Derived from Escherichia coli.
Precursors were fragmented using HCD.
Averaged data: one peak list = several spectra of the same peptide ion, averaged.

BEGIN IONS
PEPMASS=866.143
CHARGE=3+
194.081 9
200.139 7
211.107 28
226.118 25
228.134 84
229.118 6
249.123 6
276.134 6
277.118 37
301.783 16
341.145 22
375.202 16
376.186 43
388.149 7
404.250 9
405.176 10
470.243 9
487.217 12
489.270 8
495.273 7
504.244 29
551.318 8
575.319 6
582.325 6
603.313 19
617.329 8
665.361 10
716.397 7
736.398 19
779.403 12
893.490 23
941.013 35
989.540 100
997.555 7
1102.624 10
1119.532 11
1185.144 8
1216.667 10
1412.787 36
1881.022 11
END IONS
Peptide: VQFEVIPQDKPVNLPGVGQFSGLK 0.99
Modified residues: none
Calculated mass: 2595.4061 Da
Cleavages seen: 12 of 23
Source protein: Acetaldehyde dehydrogenase (mhpF, P77580)
Position in protein: 246-269
Taxon: Escherichia coli
Order not fixed by the main ion series: V1-Q2, P7-K10, P11-V12, P15-V17, G18-Q19, S21-K24
Explained peaks: a2 at 200.139, b2-NH3 at 211.107, int. PQ at 226.118, b2 at 228.134, int. EV at 229.118, int. FE-CO at 249.123, int. QF at 276.134, int. FE at 277.118, int. PQD at 341.145, b3 at 375.202, int. FEV at 376.186, y4 at 404.250, int. QFE at 405.176, b4-NH3 at 487.217, int. FEVI at 489.270, y10++ at 495.273, b4 at 504.244, y5 at 551.318, a5 at 575.319, b5 at 603.313, int. PQDKPV at 665.361, b6 at 716.397, y7 at 736.398, y18++ at 941.013, y10 at 989.540, y19++ at 997.555, y11 at 1102.624, y22++ at 1185.144, y12 at 1216.667, y14 at 1412.787, y18 at 1881.022